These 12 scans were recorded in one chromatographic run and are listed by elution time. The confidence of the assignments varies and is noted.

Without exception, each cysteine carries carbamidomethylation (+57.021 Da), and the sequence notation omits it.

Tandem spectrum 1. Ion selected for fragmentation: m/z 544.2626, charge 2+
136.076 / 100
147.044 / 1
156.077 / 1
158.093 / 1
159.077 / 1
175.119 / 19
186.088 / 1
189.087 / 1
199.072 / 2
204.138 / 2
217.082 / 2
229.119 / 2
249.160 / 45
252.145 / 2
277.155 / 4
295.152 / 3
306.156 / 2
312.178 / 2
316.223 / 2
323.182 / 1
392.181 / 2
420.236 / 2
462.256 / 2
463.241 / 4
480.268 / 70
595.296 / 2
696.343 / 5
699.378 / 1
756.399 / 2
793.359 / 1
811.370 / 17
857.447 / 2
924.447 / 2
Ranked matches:
* YIDTDPAHR | confident, 99%
Chemical formula: C47H70N14O16
Theoretical neutral mass: 1086.5094 Da
Cleavages seen: 7 of 8
Explained peaks: 136.08 -> immonium Y; 480.27 -> y4+; 249.16 -> a2+; 175.12 -> y1+; 811.37 -> y7+; 696.34 -> y6+; 463.24 -> y4-NH3+; 277.16 -> b2+; 295.15 -> y2-NH3+; 312.18 -> y2+; 392.18 -> b3+; 924.45 -> y8+; 229.12 -> int(ID); 306.16 -> int(PAH); 217.08 -> int(DT); 199.07 -> int(DT-H2O); 462.26 -> y4-H2O+; 595.30 -> y5+; 158.09 -> y1-NH3+; 793.36 -> y7-H2O+; 189.09 -> int(DT-CO)

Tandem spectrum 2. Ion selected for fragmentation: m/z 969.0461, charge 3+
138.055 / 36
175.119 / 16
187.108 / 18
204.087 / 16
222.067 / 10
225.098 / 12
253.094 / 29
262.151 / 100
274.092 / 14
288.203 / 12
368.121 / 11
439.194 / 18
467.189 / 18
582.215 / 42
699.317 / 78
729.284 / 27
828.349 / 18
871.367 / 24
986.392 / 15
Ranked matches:
* DVDHDFVGDACDSDQDKDGDGHQDSR | probable, 90%
Chemical formula: C113H165N37O52S
Theoretical neutral mass: 2904.1125 Da
Cleavages seen: 9 of 25
Protein match: Cartilage oligomeric matrix protein (COMP, F6U3D3)
Residues: 424-449
Taxon: Equus caballus
Explained peaks: 262.15 -> y2+; 699.32 -> y6+; 582.22 -> b5+; 253.09 -> int(DH); 729.28 -> b6+; 871.37 -> y8+; 828.35 -> b7+; 187.11 -> a2+; 439.19 -> a4+; 467.19 -> b4+; 175.12 -> y1+; 986.39 -> y9+; 225.10 -> int(DH-CO); 368.12 -> int(DHD)

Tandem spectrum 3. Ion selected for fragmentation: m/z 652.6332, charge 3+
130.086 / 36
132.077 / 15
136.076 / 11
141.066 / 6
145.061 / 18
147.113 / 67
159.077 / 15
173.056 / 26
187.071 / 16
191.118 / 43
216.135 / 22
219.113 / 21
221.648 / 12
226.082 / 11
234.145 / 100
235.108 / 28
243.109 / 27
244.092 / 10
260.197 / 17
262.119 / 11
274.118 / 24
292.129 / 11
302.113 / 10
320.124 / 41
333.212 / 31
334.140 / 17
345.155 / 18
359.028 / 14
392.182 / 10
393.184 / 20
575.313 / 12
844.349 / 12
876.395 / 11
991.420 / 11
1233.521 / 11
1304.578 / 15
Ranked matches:
* GDFADAGNRDNTFNQVSK | probable, 90%
Chemical formula: C81H122N26O31
Theoretical neutral mass: 1954.8769 Da
Cleavages seen: 6 of 17
Protein match: Fibrinogen alpha chain (FGA, A0A3Q2HTG2)
Residues: 112-129
Taxon: Equus caballus
Explained peaks: 234.15 -> y2+; 147.11 -> y1+; 191.12 -> int(FA-CO); 320.12 -> b3+; 130.09 -> y1-NH3+; 333.21 -> y3+; 243.11 -> int(NQ); 173.06 -> b2+; 216.14 -> y2-H2O+; 219.11 -> int(FA); 145.06 -> a2+; 334.14 -> int(DFA); 187.07 -> int(AD); 159.08 -> int(AD-CO); 575.31 -> y5+; 292.13 -> a3+; 262.12 -> int(FN); 244.09 -> int(DAG); 302.11 -> b3-H2O+

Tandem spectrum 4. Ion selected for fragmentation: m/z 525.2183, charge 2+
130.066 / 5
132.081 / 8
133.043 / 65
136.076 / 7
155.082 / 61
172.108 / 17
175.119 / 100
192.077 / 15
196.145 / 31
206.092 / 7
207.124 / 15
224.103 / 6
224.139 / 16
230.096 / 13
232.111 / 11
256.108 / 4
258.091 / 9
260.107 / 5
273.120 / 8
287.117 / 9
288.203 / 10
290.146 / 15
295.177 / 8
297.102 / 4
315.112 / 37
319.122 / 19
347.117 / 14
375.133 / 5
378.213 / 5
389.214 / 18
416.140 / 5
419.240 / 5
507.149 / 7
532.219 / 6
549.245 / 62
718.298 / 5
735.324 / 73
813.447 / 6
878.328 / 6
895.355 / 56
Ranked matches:
* GPCWCVDR | confident, 99%
Chemical formula: C43H64N14O13S2
Theoretical neutral mass: 1048.4219 Da
Cleavages seen: 6 of 7
Protein match: Insulin-like growth factor-binding protein 6 (IGFBP6, A0A9L0RQ35)
Residues: 237-244
Taxon: Equus caballus
Explained peaks: 175.12 -> y1+; 735.32 -> y5+; 133.04 -> immonium C(cam); 549.25 -> y4+; 155.08 -> b2+; 895.36 -> y6+; 315.11 -> b3+; 319.12 -> int(CW-CO); 389.21 -> y3+; 290.15 -> y2+; 347.12 -> int(CW); 230.10 -> int(PC-CO); 232.11 -> int(CV-CO); 258.09 -> int(PC); 287.12 -> a3+; 273.12 -> y2-NH3+; 507.15 -> int(CWC); 532.22 -> y4-NH3+; 878.33 -> y6-NH3+; 260.11 -> int(CV); 375.13 -> int(CVD); 718.30 -> y5-NH3+; 297.10 -> b3-H2O+

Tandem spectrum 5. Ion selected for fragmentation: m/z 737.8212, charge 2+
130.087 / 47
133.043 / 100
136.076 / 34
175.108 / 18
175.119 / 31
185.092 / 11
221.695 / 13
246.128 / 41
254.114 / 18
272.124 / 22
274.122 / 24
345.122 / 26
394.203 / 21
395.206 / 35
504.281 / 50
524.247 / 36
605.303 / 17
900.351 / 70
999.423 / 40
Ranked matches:
* TTCLVTCDEGYR | probable, 90%
Chemical formula: C59H95N17O23S2
Theoretical neutral mass: 1473.6228 Da
Cleavages seen: 5 of 11
Protein match: Sushi, von Willebrand factor type A, EGF and pentraxin domain-containing protein 1 (SVEP1, F6Z058)
Residues: 460-471
Taxon: Equus caballus
Explained peaks: 133.04 -> immonium C(cam); 900.35 -> y7+; 246.13 -> int(CL-CO); 999.42 -> y8+; 524.25 -> y4+; 395.21 -> y3+; 136.08 -> immonium Y; 175.12 -> y1+; 345.12 -> b3-H2O+; 274.12 -> int(CL); 175.11 -> a2+; 185.09 -> b2-H2O+

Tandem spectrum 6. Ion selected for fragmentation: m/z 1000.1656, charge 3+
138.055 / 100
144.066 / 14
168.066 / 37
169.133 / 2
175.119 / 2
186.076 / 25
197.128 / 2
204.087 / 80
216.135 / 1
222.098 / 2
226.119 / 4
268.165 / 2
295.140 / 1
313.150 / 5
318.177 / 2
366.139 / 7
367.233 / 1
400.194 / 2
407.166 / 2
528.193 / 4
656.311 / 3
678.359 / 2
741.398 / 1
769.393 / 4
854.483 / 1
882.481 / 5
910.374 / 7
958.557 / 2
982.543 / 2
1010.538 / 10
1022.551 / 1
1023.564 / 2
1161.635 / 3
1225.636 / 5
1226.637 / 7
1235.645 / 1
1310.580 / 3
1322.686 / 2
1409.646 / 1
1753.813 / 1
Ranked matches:
* RQDQQIIQPQSPVAVGQSKPGCYDNGK | probable, 90%
Chemical formula: C126H204N40O43S
Theoretical neutral mass: 2997.4727 Da
Cleavages seen: 12 of 26
Protein match: Fibronectin (FN1, Q28377)
Residues: 31-57
Taxon: Equus caballus
Explained peaks: 1010.54 -> b8+; 910.37 -> y8+; 882.48 -> b7+; 769.39 -> b6+; 1310.58 -> y12+; 656.31 -> b5+; 400.19 -> b3+; 1322.69 -> b11+; 982.54 -> a8+; 318.18 -> y3+; 407.17 -> y7++; 1235.65 -> b10+; 854.48 -> a7+; 741.40 -> a6+; 1409.65 -> y13+

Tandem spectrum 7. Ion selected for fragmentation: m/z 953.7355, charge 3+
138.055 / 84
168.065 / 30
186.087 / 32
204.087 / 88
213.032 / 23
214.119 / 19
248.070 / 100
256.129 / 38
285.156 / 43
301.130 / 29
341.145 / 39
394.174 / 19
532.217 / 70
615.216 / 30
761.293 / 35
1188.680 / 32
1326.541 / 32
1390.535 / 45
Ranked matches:
* SCVNAIPDQCNPLPCKEDGYM[Oxidation]SCK | possible, 60%
Explained peaks: 248.07 -> b2+; 532.22 -> b5+; 1390.54 -> y11+; 285.16 -> int(VNA); 341.15 -> int(PDQ); 761.29 -> y6+; 1326.54 -> y11-CH4SO+; 615.22 -> int(PDQCN); 394.17 -> y3+

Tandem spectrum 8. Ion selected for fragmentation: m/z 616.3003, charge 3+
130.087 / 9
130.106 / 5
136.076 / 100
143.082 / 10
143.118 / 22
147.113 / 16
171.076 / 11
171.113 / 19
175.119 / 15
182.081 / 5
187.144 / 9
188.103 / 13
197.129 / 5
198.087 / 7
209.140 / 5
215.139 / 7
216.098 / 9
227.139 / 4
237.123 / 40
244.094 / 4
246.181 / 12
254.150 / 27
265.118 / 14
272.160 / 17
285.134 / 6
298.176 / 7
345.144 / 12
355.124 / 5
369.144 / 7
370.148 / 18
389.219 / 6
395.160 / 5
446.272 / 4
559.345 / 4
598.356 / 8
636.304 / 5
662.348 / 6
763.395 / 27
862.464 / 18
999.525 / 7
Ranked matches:
* NTLEQDFHVTSETAVR | probable, 90%
Chemical formula: C78H123N23O29
Theoretical neutral mass: 1845.8857 Da
Cleavages seen: 7 of 15
Protein match: Serpin family A member 5 (SERPINA5, F6R5Y2)
Residues: 217-232
Taxon: Equus caballus
Explained peaks: 254.15 -> int(TAV-H2O); 763.40 -> y7+; 862.46 -> y8+; 272.16 -> int(TAV); 175.12 -> y1+; 188.10 -> a2+; 216.10 -> b2+; 198.09 -> b2-H2O+; 999.53 -> y9+; 662.35 -> y6+; 446.27 -> y4+

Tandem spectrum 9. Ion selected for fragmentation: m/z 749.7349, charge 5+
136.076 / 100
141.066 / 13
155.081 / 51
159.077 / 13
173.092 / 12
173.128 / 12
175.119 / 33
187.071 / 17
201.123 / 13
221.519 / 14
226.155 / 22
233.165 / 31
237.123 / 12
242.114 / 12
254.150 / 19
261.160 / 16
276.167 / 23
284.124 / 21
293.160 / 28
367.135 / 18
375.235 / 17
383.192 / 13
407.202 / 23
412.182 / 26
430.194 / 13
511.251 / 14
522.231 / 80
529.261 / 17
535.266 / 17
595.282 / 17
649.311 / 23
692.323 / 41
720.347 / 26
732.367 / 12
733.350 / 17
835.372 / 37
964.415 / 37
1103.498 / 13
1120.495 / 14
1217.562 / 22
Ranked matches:
* ADDKVYPGEQYTYVMHASQEQSPGVEDANCVTR | probable, 90%
Chemical formula: C158H238N44O58S2
Theoretical neutral mass: 3743.6468 Da
Cleavages seen: 15 of 32
Protein match: Ceruloplasmin (CP, F6PQ46)
Residues: 144-176
Taxon: Equus caballus
Explained peaks: 136.08 -> immonium Y; 155.08 -> int(PG); 692.32 -> b6+; 835.37 -> y7+; 964.42 -> y8+; 175.12 -> y1+; 720.35 -> y6+; 412.18 -> b4-H2O+; 276.17 -> y2+; 649.31 -> y5+; 1217.56 -> y11+; 284.12 -> int(PGE); 254.15 -> int(PGV); 535.27 -> y4+; 375.24 -> y3+; 529.26 -> b5+; 187.07 -> b2+; 1120.50 -> y10+; 511.25 -> b5-H2O+; 430.19 -> b4+; 1103.50 -> b10+; 159.08 -> a2+; 383.19 -> int(PGVE); 201.12 -> int(VT); 173.13 -> int(VT-CO); 242.11 -> int(SPG)

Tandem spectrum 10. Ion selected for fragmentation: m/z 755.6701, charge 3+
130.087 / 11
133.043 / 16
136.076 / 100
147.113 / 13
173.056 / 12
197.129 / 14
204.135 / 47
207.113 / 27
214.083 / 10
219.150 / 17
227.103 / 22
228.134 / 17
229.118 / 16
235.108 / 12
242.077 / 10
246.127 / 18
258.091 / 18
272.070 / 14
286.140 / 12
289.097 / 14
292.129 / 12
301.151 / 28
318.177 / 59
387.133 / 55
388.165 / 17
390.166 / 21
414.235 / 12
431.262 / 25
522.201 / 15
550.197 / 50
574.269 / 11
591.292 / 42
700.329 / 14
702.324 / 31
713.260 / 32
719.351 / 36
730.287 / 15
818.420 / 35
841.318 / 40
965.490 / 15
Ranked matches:
* CPEYYQLDGSSFVQCINGK | confident, 99%
Chemical formula: C98H145N25O33S2
Theoretical neutral mass: 2263.9878 Da
Cleavages seen: 13 of 18
Protein match: Complement factor H (CFH, F7E3H8)
Residues: 1032-1050
Taxon: Equus caballus
Explained peaks: 136.08 -> immonium Y; 318.18 -> y3+; 387.13 -> b3+; 550.20 -> b4+; 204.14 -> y2+; 591.29 -> y5+; 841.32 -> b6+; 719.35 -> y6+; 818.42 -> y7+; 713.26 -> b5+; 702.32 -> y6-NH3+; 301.15 -> y3-NH3+; 207.11 -> int(SF-CO); 431.26 -> y4+; 227.10 -> int(PE); 390.17 -> int(PEY); 258.09 -> b2+; 228.13 -> int(VQ); 388.17 -> int(VQC); 133.04 -> a1+; 229.12 -> int(LD); 522.20 -> a4+; 965.49 -> y8+; 289.10 -> int(QC); 147.11 -> y1+; 292.13 -> int(YQ); 286.14 -> int(LDG); 173.06 -> int(DG); 414.24 -> y4-NH3+; 235.11 -> int(SF); 574.27 -> y5-NH3+; 130.09 -> y1-NH3+

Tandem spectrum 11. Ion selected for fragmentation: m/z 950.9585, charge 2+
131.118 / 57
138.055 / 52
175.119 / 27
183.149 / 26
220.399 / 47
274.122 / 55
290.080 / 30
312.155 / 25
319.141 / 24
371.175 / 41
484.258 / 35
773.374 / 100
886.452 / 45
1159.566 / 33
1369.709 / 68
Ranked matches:
* LCEEPICILPCLNGGR | probable, 90%
Chemical formula: C79H133N23O25S3
Theoretical neutral mass: 1899.9005 Da
Cleavages seen: 6 of 15
Protein match: Sushi, von Willebrand factor type A, EGF and pentraxin domain-containing protein 1 (SVEP1, F6YUK8)
Residues: 3497-3512
Taxon: Equus caballus
Explained peaks: 773.37 -> y7+; 1369.71 -> y12+; 274.12 -> b2+; 886.45 -> y8+; 371.18 -> int(PIC); 484.26 -> int(PICI); 1159.57 -> y10+; 290.08 -> int(CE); 175.12 -> y1+

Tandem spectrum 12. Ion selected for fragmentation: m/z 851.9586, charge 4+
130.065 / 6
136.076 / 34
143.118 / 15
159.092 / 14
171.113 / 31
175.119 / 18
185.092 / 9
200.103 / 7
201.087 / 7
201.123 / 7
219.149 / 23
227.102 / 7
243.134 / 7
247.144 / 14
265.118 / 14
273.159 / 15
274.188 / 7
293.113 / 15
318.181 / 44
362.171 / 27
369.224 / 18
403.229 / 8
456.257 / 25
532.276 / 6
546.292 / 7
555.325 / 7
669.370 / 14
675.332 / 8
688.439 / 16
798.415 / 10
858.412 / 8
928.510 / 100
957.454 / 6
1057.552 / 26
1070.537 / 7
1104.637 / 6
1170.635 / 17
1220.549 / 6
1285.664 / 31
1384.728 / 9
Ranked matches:
* YEVSVYALKDTLTSRPAQGIVTTLENVSPPR | possible, 60%
Explained peaks: 136.08 -> immonium Y; 456.26 -> y4+; 175.12 -> y1+; 369.22 -> y3+; 293.11 -> b2+; 265.12 -> a2+; 669.37 -> y6+; 798.42 -> y7+; 555.33 -> y5+

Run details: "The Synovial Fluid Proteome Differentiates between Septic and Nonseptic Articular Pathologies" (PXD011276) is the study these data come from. This one is from Equus caballus. Conditions of this sample: material: synovial fluid; health: osteochondrosis; extract: ProteoMiner low-abundance protein enrichment, on-bead tryptic digest. The peptides result from digestion with trypsin. Instrument | Q Exactive.